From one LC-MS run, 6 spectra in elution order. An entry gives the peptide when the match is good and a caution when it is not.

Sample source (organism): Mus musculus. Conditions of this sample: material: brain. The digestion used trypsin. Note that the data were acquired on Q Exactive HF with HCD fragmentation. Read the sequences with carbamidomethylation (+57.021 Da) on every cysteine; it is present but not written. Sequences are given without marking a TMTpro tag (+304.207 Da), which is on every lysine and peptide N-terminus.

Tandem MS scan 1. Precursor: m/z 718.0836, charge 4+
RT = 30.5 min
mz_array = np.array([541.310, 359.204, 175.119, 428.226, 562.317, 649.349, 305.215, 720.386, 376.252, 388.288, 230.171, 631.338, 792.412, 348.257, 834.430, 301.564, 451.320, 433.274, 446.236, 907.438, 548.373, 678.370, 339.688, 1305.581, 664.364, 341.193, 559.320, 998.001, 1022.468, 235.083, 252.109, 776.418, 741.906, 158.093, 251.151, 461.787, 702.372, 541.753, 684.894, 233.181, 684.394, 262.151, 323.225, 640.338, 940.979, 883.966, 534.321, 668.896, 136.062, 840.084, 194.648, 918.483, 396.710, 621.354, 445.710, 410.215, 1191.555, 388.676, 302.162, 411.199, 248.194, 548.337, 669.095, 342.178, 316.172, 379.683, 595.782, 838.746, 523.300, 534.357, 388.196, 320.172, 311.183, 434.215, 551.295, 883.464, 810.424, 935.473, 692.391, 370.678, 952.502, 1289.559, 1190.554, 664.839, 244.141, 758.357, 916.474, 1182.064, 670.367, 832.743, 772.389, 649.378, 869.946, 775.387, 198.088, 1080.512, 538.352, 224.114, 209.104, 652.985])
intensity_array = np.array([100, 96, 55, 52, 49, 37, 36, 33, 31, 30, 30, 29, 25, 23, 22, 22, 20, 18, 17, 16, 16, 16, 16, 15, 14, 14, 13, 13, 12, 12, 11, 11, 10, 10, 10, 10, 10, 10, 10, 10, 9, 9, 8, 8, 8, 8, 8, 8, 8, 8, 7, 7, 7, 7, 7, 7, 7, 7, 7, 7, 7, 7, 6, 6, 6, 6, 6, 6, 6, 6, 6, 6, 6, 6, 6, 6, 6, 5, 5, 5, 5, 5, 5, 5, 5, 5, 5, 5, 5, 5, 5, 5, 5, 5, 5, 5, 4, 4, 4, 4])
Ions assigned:
175.12	y1+ +R
262.15	y2+ +S
359.20	y3+ +P
388.68	y6++ +HLS[+79.9663]
376.25	b1+ +A
433.27	b2+ +G
562.32	b3+ +E
649.35	b4+ +S
720.39	b5+ +A
834.43	b6+ +N
935.47	b7+ +T
684.39	b8++ +K
741.91	b9++ +D
158.09	y1-NH3+
244.14	y2-H2O+
341.19	y3-H2O+
342.18	y3-NH3+
428.23	y4-H3PO4+
541.31	y5-H3PO4+
678.37	y6-H3PO4+
339.69	y6-H3PO4++
792.41	y7-H3PO4+
396.71	y7-H3PO4++
907.44	y8-H3PO4+
1022.47	y9-H3PO4+
631.34	b4-H2O+
702.37	b5-H2O+
776.42	b10-H3PO4++
883.46	b12-H3PO4++
940.98	b13-H3PO4++
998.00	b14-H3PO4++
348.26	a1+
534.32	a3+
621.35	a4+
692.39	a5+
224.11	int(NH-CO)
251.15	int(HL)
252.11	int(NH)
534.36	int(TK)
548.34	int(KD)
305.22	intact tag
684.89	b8++ isotope
883.97	b12-H3PO4++ isotope
Peptide matches:
1. AGESANTKDS[+79.9663]VDDNHLS[+79.9663]PSR as its M+1 isotope | 99%
Mods: phosphorylation on S10 and phosphorylation on S17; Observed mass: 2868.305 Da (M+1 peak)

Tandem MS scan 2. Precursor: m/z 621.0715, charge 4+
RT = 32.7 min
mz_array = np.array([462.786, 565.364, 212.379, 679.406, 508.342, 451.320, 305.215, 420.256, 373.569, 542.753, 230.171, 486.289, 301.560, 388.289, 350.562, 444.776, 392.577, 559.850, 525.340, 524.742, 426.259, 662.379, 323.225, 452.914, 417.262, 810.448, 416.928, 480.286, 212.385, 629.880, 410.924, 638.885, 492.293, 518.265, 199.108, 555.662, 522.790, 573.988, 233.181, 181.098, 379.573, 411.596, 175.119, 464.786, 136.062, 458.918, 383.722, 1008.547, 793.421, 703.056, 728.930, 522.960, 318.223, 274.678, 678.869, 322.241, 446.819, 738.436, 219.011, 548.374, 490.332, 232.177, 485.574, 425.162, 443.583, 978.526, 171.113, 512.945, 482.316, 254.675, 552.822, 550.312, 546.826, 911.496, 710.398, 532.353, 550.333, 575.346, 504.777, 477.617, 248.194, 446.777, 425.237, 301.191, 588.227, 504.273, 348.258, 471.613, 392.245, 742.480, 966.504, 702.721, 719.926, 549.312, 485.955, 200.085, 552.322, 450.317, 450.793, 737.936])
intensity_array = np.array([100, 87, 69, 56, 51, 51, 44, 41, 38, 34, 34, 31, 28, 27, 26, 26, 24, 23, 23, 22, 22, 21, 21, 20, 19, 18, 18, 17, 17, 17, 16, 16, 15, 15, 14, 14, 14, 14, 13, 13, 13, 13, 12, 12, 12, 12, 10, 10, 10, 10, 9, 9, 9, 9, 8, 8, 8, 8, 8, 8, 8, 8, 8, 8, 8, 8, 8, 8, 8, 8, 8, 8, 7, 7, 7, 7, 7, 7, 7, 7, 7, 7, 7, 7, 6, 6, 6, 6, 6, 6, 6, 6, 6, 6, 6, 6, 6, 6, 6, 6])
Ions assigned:
451.32	y1+ +K
508.34	y2+ +G
254.68	y2++
565.36	y3+ +G
679.41	y4+ +N
810.45	y5+ +M
911.50	y6+ +T
1008.55	y7+ +P
504.78	y7++
392.25	b1+ +S
274.68	b2++ +R
490.33	y2-H2O+
662.38	y4-NH3+
793.42	y5-NH3+
482.32	b3-NH3++
525.34	b4-H3PO4++
305.22	intact tag
Peptide matches:
1. SRKS[+79.9663]SGT[+79.9663]PTMNGGK as its M+1 isotope | 55%
2. SRKS[+79.9663]S[+79.9663]GTPTMNGGK as its M+1 isotope | 25%
3. SRKSS[+79.9663]GT[+79.9663]PTMNGGK as its M+1 isotope | 5%
Localization is not certain.
Observed mass: 2480.257 Da (M+1 peak)

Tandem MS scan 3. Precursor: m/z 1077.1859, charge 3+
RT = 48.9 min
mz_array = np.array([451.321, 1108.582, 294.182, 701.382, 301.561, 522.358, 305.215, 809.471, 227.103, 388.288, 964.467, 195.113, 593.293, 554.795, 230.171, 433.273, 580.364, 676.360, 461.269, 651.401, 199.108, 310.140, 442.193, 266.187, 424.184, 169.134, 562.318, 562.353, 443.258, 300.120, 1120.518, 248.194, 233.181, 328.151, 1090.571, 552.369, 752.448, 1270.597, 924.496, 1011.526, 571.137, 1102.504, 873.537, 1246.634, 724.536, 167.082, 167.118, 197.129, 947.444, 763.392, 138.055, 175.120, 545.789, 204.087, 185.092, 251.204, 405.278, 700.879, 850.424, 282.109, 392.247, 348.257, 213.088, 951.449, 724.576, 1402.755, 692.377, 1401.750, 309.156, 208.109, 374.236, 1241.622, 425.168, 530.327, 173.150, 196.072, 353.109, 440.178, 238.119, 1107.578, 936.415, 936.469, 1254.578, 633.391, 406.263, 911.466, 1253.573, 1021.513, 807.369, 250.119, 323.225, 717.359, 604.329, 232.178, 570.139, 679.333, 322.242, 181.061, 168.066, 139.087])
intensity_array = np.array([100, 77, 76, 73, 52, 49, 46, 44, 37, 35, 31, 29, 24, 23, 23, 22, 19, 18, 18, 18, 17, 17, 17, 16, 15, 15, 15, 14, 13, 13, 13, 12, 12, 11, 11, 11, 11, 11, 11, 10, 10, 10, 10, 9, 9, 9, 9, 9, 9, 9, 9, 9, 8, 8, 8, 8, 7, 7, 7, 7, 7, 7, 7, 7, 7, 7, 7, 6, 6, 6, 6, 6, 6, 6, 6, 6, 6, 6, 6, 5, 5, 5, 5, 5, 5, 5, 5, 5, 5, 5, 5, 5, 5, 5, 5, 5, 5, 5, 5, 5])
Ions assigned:
451.32	y1+ +K
522.36	y2+ +A
651.40	y3+ +E
752.45	y4+ +T
809.47	y5+ +G
924.50	y6+ +D
1011.53	y7+ +S
1108.58	y8+ +P
554.80	y8++
604.33	y9++ +V
1401.75	y11+ +PP
701.38	y11++
433.27	b1+ +Q
562.32	b2+ +E
676.36	b3+ +N
763.39	b4+ +S
850.42	b5+ +S
964.47	b6+ +N
633.39	y3-H2O+
1090.57	y8-H2O+
545.79	y8-H2O++
692.38	y11-H2O++
947.44	b6-NH3+
1120.52	b8-H3PO4+
405.28	a1+
936.47	a6+
167.08	int(PS-H2O)
167.12	int(PP-CO)
169.13	int(PV-CO)
185.09	int(PS)
195.11	int(PP)
197.13	int(PV)
199.11	int(PE-CO)
227.10	int(PE)
282.11	int(PSD-H2O)
294.18	int(PPV)
300.12	int(PSD)
309.16	int(NPP)
310.14	int(PET-H2O)
328.15	int(PET)
442.19	int(PETN)
593.29	int(PPVPSD)
305.22	intact tag
1402.76	y11+ isotope
Peptide matches:
1. QENSSNSS[+79.9663]PAPETNPPVPSDGTEAK as its M+1 isotope | 65%
2. QENSSNS[+79.9663]SPAPETNPPVPSDGTEAK as its M+1 isotope | 30%
Localization is not certain.
Observed mass: 3228.536 Da (M+1 peak)

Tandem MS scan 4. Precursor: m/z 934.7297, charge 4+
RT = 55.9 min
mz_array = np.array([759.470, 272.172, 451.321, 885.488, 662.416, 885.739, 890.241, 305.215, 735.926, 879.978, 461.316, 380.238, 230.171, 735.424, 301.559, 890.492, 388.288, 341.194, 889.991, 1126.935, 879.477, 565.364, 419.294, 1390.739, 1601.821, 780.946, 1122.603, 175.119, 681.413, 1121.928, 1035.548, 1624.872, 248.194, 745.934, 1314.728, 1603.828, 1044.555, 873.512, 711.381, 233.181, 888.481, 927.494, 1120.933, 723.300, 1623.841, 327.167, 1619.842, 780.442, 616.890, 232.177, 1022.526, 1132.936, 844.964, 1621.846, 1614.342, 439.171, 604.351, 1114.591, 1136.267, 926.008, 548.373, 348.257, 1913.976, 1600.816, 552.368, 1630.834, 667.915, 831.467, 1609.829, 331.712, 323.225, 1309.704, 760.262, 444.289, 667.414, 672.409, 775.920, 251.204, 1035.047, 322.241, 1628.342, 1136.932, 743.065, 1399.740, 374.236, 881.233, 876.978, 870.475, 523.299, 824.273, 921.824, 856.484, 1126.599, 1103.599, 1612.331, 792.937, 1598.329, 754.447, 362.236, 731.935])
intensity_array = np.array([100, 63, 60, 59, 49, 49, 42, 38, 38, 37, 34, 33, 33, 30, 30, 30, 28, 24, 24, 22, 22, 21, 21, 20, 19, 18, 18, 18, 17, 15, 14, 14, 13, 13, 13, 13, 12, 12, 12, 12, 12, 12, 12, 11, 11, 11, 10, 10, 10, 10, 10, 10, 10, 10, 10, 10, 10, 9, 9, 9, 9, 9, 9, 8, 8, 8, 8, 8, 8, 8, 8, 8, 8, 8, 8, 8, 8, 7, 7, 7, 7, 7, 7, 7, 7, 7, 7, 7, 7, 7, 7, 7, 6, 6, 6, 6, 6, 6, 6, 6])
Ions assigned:
451.32	y1+ +K
565.36	y2+ +N
662.42	y3+ +P
331.71	y3++
759.47	y4+ +P
380.24	y4++
873.51	y5+ +N
1103.60	y7+ +TE
735.42	y10++ +RPL
792.94	y11++ +D
461.32	b1+ +R
672.41	b3+ +PN
616.89	b5++ +KQ
681.41	b6++ +E
745.93	b7++ +E
856.48	y5-NH3+
780.44	b8-H3PO4++
844.96	b9-H3PO4++
305.22	intact tag
735.93	y10++ isotope
780.95	b8-H3PO4++ isotope
Peptide matches:
1. RPNKQEES[+79.9663]ES[+79.9663]PVDRPLTENPPNK as its M+2 isotope | 98%
Mods: phosphorylation on S8 and phosphorylation on S10; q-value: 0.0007; Observed mass: 3734.890 Da (M+2 peak)

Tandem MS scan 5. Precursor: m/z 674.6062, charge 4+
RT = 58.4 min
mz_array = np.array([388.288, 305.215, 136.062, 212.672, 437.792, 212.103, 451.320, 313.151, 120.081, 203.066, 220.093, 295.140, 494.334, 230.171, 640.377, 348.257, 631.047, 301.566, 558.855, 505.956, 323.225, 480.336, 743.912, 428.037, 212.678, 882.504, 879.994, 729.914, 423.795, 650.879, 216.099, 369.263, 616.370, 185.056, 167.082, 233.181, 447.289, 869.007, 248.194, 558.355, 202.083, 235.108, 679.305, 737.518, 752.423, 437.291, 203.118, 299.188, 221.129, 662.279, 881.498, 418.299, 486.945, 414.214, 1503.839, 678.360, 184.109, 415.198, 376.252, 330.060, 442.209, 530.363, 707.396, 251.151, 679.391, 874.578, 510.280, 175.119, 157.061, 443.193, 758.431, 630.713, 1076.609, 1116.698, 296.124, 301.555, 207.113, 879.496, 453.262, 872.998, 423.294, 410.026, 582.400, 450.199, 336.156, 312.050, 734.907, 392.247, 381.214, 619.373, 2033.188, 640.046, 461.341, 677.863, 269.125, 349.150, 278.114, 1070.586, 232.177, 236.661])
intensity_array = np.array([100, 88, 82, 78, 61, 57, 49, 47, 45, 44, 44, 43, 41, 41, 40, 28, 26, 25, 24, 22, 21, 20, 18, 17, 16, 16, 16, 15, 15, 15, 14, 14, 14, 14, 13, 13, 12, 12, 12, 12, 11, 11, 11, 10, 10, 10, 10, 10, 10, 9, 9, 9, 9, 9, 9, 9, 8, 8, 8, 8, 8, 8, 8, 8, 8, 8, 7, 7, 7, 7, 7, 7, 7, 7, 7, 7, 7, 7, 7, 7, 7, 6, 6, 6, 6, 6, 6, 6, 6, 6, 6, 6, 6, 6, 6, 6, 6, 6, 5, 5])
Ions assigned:
220.09	y2+ +SN
679.31	y6+
737.52	b1+ +K
369.26	b1++
874.58	b2+ +H
437.79	b2++
494.33	b3++ +I
1116.70	b4+ +E
558.86	b4++
616.37	b5++ +D
202.08	y2-H2O+
203.07	y2-NH3+
349.15	y3-H2O+
450.20	y4-H2O+
662.28	y6-NH3+
650.88	b6-H3PO4++
679.39	b7-H3PO4++
743.91	b8-H3PO4++
295.14	int(PNT-H2O)
313.15	int(PNT)
336.16	int(TFS)
619.37	int(GEK)
120.08	imm. F
305.22	intact tag
Peptide matches:
1. KHIEDS[+79.9663]GEKPNTFSN | 99%
Mods: phosphorylation on S6; Precursor error: +4.5 ppm; Observed mass: 2694.396 Da

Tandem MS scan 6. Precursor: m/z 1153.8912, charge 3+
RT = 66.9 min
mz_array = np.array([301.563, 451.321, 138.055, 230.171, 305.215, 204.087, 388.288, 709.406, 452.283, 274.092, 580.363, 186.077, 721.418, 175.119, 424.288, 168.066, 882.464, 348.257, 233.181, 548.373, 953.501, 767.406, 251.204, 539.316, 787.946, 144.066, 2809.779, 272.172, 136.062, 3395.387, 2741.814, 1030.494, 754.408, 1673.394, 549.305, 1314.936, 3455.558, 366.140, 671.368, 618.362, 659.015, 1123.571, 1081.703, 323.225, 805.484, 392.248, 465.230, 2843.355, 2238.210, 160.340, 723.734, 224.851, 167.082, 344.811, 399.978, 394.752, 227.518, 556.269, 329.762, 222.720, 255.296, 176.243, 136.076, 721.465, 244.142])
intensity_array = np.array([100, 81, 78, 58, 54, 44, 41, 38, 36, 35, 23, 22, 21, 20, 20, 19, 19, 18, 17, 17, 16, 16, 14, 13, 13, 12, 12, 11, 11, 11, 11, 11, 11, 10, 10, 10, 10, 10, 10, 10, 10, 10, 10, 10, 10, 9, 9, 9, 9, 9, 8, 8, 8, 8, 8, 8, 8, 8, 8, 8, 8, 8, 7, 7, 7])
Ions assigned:
451.32	y1+ +K
580.36	y2+ +E
709.41	y3+ +E
452.28	b1+ +F
539.32	b2+ +S
754.41	b4+ +SQ
882.46	b5+ +Q
953.50	b6+ +A
1123.57	b8-H2O+
424.29	a1+
305.22	intact tag
Peptide matches:
1. FSSQQASTKQSNAS[+79.9663]S[+79.9663]DVEVEEK as its M+1 isotope | 15%
2. FSSQQAS[+79.9663]TKQSNASS[+79.9663]DVEVEEK as its M+1 isotope | 10%
3. FSSQQAS[+79.9663]TKQSNAS[+79.9663]SDVEVEEK as its M+1 isotope | 10%
4. FSSQQASTKQS[+79.9663]NASS[+79.9663]DVEVEEK as its M+1 isotope | 10%
Localization is not certain.
Observed mass: 3458.652 Da (M+1 peak)